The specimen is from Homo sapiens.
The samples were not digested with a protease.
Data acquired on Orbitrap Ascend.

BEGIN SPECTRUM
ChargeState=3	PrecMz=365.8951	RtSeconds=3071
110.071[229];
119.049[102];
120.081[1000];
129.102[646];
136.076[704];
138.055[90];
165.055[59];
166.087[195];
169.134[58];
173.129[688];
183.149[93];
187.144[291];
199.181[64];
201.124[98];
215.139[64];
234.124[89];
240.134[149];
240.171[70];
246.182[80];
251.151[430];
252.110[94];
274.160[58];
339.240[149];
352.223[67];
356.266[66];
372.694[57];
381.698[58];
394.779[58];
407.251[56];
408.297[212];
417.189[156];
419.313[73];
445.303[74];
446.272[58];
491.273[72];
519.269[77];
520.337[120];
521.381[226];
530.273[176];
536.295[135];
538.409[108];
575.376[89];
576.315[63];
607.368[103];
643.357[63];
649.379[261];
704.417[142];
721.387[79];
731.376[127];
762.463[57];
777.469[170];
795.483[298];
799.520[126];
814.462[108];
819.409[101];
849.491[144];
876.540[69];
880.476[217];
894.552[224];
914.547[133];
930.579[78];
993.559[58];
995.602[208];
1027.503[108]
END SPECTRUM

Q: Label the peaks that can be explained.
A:
mz,ion
166.087,y1 +F
417.189,y3 +HN
530.273,y4 +L
643.357,y5 +L
129.102,b2 2+ +KK
356.266,b3 +V
240.171,b2-NH3
339.240,b3-NH3
799.520,b7-NH3
110.071,imm(H)
120.081,imm(F)

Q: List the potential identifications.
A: KKVPLLHNF
Confidence: very strong, 99%
Other contenders: none

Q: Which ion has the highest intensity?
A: m/z: 120.081 | Ion: imm(F) | Description: the immonium ion of phenylalanine

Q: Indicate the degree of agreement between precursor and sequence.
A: Expected m/z 365.8940; deviation +3.1 ppm.

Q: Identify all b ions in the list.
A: b2 and b3.